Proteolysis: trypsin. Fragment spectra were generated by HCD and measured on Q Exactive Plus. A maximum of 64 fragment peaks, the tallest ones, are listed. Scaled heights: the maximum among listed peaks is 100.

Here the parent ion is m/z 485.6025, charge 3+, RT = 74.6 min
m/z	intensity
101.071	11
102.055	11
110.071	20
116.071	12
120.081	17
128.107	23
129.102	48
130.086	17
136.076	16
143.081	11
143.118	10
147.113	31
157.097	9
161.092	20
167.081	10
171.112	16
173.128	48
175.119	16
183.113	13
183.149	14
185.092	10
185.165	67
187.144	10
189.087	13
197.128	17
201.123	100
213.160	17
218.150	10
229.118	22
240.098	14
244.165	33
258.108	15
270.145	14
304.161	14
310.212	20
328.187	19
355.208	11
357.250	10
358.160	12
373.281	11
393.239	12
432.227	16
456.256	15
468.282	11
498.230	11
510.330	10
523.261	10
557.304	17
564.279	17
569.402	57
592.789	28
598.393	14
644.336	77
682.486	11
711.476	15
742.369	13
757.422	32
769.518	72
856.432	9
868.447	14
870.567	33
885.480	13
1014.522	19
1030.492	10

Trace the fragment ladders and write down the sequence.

The precursor, m/z 485.6025 with charge state 3+, has neutral mass 1453.786 Da.

The y series goes from the C-terminus, and its starting value is water plus a proton (19.018):
y1 147.113: +128.095 = K
y2 218.150: +71.037 = A
y3 355.208: +137.058 = H
y4 456.256: +101.048 = T
y5 557.304: +101.048 = T
y6 644.336: +87.032 = S
y7 757.422: +113.086 = L/I
y8 885.480: +128.058 = Q
y9 1014.522: +129.042 = E
MH+ exceeds the last y ion by 440.27, corresponding to a gap (residues unknown)

The b-ion series, read from the N-terminus, with a start of 1.007 (one proton):
b2 213.160: +212.153 = a mass that would fit L/I + V
b3 328.187: +115.027 = D

Between the cleavages of b 328.187 and y 1014.522, by the precursor mass: 113.09 = L/I

Sequence with mass gaps: <212.153>DLEQLSTTHAK. Any L could be I.

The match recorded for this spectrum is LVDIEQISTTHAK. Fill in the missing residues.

212.153: LV, 212.152 by calculation
The peptide's calculated mass is 1453.778 Da.

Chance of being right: 99%
Assigned peaks:
  201.123 y2-17
  644.336 y6
  185.165 a2
  129.102 y1-18
  757.422 y7
  147.113 y1
  110.071 immonium H
  328.187 b3
  1014.522 y9
  130.086 y1-17
  557.304 y5
  213.160 b2
  456.256 y4
  868.447 y8-17
  885.480 y8
  358.160 internal DIE
  102.055 immonium E
  101.071 immonium Q
  355.208 y3
  218.150 y2